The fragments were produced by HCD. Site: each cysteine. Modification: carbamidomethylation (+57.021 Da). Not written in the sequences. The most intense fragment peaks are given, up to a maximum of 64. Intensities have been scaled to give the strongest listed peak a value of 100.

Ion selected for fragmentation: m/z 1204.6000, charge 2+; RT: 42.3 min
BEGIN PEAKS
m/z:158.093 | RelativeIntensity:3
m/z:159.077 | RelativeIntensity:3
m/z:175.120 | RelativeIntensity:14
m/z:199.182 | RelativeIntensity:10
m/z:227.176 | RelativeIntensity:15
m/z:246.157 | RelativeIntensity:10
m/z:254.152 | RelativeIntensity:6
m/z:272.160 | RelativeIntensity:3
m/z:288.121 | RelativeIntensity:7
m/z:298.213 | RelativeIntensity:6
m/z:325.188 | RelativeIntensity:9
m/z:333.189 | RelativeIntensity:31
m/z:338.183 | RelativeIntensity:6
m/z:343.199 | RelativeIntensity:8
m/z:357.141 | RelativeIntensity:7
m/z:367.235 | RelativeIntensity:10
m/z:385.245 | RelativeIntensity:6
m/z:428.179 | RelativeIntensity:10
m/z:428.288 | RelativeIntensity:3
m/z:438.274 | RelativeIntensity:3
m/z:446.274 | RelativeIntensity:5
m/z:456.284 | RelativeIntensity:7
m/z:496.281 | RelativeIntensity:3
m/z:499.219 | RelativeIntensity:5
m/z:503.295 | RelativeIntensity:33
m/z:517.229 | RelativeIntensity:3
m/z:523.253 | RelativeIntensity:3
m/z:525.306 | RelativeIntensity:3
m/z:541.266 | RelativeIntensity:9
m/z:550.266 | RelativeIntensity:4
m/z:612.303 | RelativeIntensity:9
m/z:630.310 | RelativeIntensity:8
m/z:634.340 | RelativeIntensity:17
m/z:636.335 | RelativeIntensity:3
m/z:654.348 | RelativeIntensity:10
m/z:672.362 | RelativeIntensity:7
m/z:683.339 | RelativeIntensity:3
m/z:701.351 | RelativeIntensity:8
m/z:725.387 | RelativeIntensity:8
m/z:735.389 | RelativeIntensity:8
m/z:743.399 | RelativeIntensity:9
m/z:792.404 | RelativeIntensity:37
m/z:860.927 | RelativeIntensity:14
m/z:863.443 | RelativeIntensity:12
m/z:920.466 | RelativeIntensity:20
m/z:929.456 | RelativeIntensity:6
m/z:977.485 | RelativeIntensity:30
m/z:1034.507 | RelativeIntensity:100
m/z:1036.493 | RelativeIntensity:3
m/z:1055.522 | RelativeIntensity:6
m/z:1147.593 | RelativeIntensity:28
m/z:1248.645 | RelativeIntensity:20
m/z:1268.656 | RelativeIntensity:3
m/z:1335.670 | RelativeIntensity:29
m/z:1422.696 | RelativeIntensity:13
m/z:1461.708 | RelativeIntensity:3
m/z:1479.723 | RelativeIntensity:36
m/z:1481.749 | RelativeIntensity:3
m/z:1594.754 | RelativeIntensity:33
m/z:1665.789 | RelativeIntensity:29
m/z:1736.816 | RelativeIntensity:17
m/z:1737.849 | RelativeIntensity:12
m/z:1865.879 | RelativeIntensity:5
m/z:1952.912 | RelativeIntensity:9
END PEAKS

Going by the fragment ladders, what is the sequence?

Precursor: m/z 1204.6000; charge: 2+; neutral mass: 2407.185 Da.

y-ion ladder, read starting at the C-terminus, from H2O plus a proton (19.018):
y1 175.120: +156.102 = R
y2 246.157: +71.037 = A
y3 333.189: +87.032 = S
y4 446.274: +113.085 = L/I
y5 503.295: +57.021 = G
y6 634.340: +131.045 = M
y7 735.389: +101.049 = T
y8 792.404: +57.015 = G
y9 863.443: +71.039 = A
y10 920.466: +57.023 = G
y11 977.485: +57.019 = G
y12 1034.507: +57.022 = G
y13 1147.593: +113.086 = L/I
y14 1248.645: +101.052 = T
y15 1335.670: +87.025 = S
y16 1422.696: +87.026 = S
y17 1479.723: +57.027 = G
y18 1594.754: +115.031 = D
y19 1665.789: +71.035 = A
y20 1736.816: +71.027 = A
What remains between the final y ion and the whole peptide (MH+)? 671.38 = a gap that this step does not resolve

From a start of one proton (1.007), the b ions read from the N-terminal end:
b2 227.176: +226.169 = tentatively L/I + L/I
b3 298.213: +71.037 = A
b4 385.245: +87.032 = S
b5 456.284: +71.039 = A
b7 672.362: +216.078 = a gap that may be D + T, or E + S (this step gives no order)
b8 743.399: +71.037 = A
b10 929.456: +186.057 = a gap that may be A + D, or E + G (this step gives no order)

Together the steps give <226.169>ASA<216.078>AADGSSTLGGGAGTMGLSAR, with each open stretch written as its mass. L = Leu or Ile.

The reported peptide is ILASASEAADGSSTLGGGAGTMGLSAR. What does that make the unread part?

IL weighs 226.168, for the gap of 226.169.
SE weighs 216.075, for the gap of 216.078.
Peptide mass: 2407.165 Da (calculated).

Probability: 0.99
Marked peaks: 158.093 [y1-NH3], 159.077 [internal AS], 175.120 [y1], 199.182 [a2], 227.176 [b2], 246.157 [y2], 254.152 [internal LAS-H2O], 272.160 [internal LAS], 288.121 [internal ASE], 298.213 [b3], 333.189 [y3], 343.199 [internal LASA], 367.235 [b4-H2O], 385.245 [b4], 428.288 [a5], 438.274 [b5-H2O], 446.274 [y4], 456.284 [b5], 503.295 [y5], 525.306 [b6-H2O], 634.340 [y6], 654.348 [b7-H2O], 672.362 [b7], 725.387 [b8-H2O], 735.389 [y7], 743.399 [b8], 792.404 [y8], 863.443 [y9], 920.466 [y10], 929.456 [b10], 977.485 [y11], 1034.507 [y12], 1147.593 [y13], 1248.645 [y14], 1335.670 [y15], 1422.696 [y16], 1461.708 [y17-H2O], 1479.723 [y17], 1594.754 [y18], 1665.789 [y19], 1736.816 [y20], 1865.879 [y21], 1952.912 [y22]